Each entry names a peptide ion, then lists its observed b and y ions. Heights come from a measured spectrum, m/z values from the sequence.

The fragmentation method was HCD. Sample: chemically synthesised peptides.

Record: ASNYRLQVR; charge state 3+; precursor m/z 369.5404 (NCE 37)
    518.288  62% y8^2+
    515.330  82% y4
    474.772  29% y7^2+
    466.751  10% b8^2+
    417.751  28% y6^2+
    402.246  38% y3
    336.219  13% y5^2+
    274.187  26% y2
    258.169  2% y4^2+
    175.119  100% y1
    159.076  16% b2

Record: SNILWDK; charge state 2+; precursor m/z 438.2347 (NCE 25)
    788.430  8% y6
    674.387  75% y5
    561.303  97% y4
    448.219  97% y3
    428.250  4% b4
    394.719  3% y6^2+
    337.697  5% y5^2+
    315.166  24% b3
    281.155  1% y4^2+
    262.140  27% y2
    202.082  100% b2
    147.113  13% y1

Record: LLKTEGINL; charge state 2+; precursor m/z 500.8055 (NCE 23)
    887.520  24% y8
    869.509  38% b8
    774.436  100% y7
    755.466  70% b7
    646.341  7% y6
    642.382  13% b6
    585.361  11% b5
    456.318  4% b4
    444.263  2% y8^2+
    435.258  40% b8^2+
    416.250  3% y4
    246.145  61% y2
    227.175  38% b2
    132.102  26% y1